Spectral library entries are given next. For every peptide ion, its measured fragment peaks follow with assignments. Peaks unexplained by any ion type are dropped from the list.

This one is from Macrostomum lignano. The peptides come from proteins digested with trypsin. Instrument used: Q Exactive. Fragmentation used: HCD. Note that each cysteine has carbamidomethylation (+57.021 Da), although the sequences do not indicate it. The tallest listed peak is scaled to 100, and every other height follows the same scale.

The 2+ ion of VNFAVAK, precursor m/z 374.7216
120.081		70 = imm. F
129.103		77 = y1-H2O
130.087		39 = y1-NH3
143.118		19 = internal-AV-CO
147.113		85 = y1
171.113		12 = internal-AV
186.124		12 = a2
191.118		14 = internal-FA-CO
197.092		34 = b2-NH3
200.140		23 = y2-H2O
201.124		19 = y2-NH3
214.119		41 = b2
218.150		100 = y2
219.113		40 = internal-FA
234.124		14 = internal-NF-CO
262.119		50 = internal-NF
317.219		48 = y3
318.181		24 = internal-FAV
333.156		69 = internal-NFA
388.255		40 = y4
415.200		16 = b4-NH3
432.225		18 = b4
535.325		50 = y5
632.342		42 = y6-NH3
649.367		57 = y6
How sure: very high, 99%